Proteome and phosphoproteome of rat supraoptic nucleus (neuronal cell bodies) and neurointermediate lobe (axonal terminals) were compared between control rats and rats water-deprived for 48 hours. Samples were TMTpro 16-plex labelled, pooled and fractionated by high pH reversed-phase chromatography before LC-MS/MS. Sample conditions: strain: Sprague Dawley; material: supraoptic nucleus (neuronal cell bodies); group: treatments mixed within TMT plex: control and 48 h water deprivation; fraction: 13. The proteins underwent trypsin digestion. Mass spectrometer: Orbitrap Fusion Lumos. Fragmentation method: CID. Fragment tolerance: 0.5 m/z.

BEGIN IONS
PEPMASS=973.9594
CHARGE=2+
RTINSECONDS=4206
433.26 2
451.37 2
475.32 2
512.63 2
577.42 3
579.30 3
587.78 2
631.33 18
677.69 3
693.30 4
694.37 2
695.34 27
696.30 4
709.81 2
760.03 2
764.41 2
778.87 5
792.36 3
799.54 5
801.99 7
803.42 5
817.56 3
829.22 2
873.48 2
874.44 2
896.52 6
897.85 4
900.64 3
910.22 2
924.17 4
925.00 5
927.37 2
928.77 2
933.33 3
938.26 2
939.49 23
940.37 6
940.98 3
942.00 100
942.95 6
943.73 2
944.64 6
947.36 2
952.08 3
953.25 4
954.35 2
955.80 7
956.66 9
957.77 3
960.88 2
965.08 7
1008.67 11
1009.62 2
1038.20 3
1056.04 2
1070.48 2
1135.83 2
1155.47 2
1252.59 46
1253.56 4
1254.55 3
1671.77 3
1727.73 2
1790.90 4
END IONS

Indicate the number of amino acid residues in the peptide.
Residues: 14.

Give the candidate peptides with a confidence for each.
[+304.2071]-QM[+15.9949]DPTDFVNSSETR, secure, 99%

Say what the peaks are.
433.26 [b1]; 475.32 [y4-NH3]; 579.30 [y5]; 693.30 [y6]; 694.37 [y6 M+1]; 695.34 [b3]; 696.30 [b3 M+1]; 764.41 [a4]; 939.49 [y8]; 940.37 [y8 M+1]; 965.08 [p-H2O++]; 1008.67 [b6]; 1009.62 [b6 M+1]; 1252.59 [y11]; 1253.56 [y11 M+1]; 1671.77 [b12]

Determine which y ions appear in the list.
y5, y6, y8 and y11.

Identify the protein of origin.
Cytoplasmic linker associated protein 1 (Clasp1, F1LNQ9), residues 1048 to 1061.

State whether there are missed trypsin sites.
No, none.